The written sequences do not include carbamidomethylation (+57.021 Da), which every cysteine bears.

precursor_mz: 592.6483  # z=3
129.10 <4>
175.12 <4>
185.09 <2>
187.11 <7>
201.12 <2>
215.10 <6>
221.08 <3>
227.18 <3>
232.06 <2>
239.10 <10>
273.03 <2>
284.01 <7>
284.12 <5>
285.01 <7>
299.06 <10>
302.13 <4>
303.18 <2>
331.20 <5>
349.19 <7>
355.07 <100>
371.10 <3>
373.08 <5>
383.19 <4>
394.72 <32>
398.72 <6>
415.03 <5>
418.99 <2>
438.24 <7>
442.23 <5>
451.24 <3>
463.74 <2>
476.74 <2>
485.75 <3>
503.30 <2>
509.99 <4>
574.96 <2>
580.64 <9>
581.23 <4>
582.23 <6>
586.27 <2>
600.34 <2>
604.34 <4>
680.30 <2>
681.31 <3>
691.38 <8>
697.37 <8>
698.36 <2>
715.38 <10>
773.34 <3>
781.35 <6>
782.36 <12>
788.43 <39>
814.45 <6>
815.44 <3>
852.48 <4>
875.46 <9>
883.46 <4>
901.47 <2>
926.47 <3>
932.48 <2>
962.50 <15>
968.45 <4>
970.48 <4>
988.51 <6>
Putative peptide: [+43.0058]-AKVNGTTVSSPSTSLQR
Confidence in the match: firm, 99%
Alternative assignments: none in contention
PTMs: carbamylation on the N-terminus
Calculated mass: 1774.9173 Da
Precursor mass error: +3.2 ppm
Matched intensity: 42%
Precursor neutral mass: 1774.923 Da
Labelled peaks: y1 175.12 | internal-SP 185.09 | internal-VS 187.11 | internal-TV 201.12 | y2 303.18 | b7-18(2+) 349.19 | y7(2+) 394.72 | b8-18(2+) 398.72 | y8(2+) 438.24 | b9-18(2+) 442.23 | b9(2+) 451.24 | b10-18(2+) 485.75 | y4 503.30 | y5 604.34 | y6 691.38 | b7-18 697.37 | b7-17 698.36 | b7 715.38 | y7 788.43 | b8 814.45 | y8 875.46 | b9-18 883.46 | b9 901.47 | y9 962.50 | b10 988.51

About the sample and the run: Sample species: Homo sapiens. The technique used to fragment the peptides was HCD.